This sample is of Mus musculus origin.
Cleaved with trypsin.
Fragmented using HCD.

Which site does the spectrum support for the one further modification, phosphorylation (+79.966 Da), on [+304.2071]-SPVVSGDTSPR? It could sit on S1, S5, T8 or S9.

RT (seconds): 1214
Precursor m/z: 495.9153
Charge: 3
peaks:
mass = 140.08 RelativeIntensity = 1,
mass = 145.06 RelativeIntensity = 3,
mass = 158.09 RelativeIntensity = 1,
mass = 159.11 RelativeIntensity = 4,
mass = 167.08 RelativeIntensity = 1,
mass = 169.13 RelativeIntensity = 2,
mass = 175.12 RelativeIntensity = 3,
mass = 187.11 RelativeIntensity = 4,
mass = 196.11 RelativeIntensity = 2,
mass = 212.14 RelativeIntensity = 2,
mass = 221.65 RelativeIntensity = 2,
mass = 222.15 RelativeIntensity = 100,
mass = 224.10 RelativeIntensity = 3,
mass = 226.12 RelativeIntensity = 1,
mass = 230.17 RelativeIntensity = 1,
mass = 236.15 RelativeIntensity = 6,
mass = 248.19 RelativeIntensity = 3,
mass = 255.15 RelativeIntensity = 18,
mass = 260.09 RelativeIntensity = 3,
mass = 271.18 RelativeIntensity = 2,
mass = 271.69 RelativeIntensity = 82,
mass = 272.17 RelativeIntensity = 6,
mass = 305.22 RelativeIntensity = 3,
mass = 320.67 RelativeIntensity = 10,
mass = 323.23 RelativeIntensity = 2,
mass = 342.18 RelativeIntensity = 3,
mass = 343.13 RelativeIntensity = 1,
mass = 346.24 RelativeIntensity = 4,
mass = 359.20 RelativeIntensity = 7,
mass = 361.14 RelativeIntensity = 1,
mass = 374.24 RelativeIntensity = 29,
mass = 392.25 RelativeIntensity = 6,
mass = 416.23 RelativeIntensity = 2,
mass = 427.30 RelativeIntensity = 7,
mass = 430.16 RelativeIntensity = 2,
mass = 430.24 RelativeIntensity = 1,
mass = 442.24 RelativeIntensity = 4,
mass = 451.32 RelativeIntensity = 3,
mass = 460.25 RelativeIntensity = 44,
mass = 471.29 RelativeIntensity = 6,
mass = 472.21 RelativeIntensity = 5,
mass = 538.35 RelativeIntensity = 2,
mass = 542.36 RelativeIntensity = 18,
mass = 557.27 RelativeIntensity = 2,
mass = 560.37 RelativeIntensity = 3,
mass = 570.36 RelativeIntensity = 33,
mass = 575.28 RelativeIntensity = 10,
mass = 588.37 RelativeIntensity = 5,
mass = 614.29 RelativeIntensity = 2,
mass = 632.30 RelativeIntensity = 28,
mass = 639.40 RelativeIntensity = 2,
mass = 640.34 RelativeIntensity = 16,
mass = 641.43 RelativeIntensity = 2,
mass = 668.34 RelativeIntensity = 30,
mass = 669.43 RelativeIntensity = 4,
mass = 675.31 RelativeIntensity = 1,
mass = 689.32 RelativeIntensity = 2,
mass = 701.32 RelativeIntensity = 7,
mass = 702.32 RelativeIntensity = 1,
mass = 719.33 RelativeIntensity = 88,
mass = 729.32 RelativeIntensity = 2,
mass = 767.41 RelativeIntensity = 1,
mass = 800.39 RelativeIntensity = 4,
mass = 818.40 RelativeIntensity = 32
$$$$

The modification resides on S1; written in full, [+304.2071]-S[+79.9663]PVVSGDTSPR. When tested against b3 at 668.34, y7 at 719.33 and y8 at 818.40, the placement at S1 holds and the placement at S5 does not. y4 at 460.25, y7 at 719.33 and y8 at 818.40: consistent with S1, not with T8. What is seen for y4 at 460.25, y7 at 719.33 and y8 at 818.40 fits S1 and does not fit S9.

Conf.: very high
Ions assigned: int SG (145.06), y1-NH3 (158.09), int VS-CO (159.11), y1 (175.12), int VS (187.11), y2-NH3 (255.15), int SGD (260.09), y2 (272.17), intact tag (305.22), y3-NH3 (342.18), y3 (359.20), int SGDT (361.14), y4-H2O (442.24), y4 (460.25), b2-H3PO4 (471.29), b1 (472.21), y5-H2O (557.27), b3-H3PO4 (570.36), y5 (575.28), y6-H2O (614.29), y6 (632.30), a3 (640.34), b3 (668.34), b4-H3PO4 (669.43), y7-H2O (701.32), y7 (719.33), b4 (767.41), y8-H2O (800.39), y8 (818.40)